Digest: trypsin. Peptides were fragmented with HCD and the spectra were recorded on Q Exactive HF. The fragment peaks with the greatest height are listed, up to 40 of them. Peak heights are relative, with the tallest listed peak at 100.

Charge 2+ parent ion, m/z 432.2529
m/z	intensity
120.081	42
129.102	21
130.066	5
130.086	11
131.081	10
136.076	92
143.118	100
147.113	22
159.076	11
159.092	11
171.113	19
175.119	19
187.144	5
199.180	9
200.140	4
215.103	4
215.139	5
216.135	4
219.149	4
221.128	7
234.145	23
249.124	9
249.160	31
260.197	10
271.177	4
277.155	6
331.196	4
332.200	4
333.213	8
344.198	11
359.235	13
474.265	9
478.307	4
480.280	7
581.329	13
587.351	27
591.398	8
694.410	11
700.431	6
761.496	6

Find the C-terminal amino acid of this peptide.
Arginine, R.

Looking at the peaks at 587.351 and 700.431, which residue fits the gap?
The residue mass of leucine or isoleucine (L/I) is 113.084, which matches the gap of 113.080.

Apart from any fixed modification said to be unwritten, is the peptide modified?
Modifications to report: none.

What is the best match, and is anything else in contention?
- YLIDALR, 85%
- something unlisted, 15%

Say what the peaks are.
136.076 (imm. Y); 249.160 (a2); 587.351 (y5); 175.119 (y1); 359.235 (y3); 474.265 (y4); 700.431 (y6); 277.155 (b2); 271.177 (y2-NH3)
Probable co-eluting peptide: GLLTFVSK (2+, m/z 432.76): 147.113 (y1); 171.113 (b2); 234.145 (y2); 333.213 (y3); 480.280 (y4); 581.329 (y5); 694.410 (y6)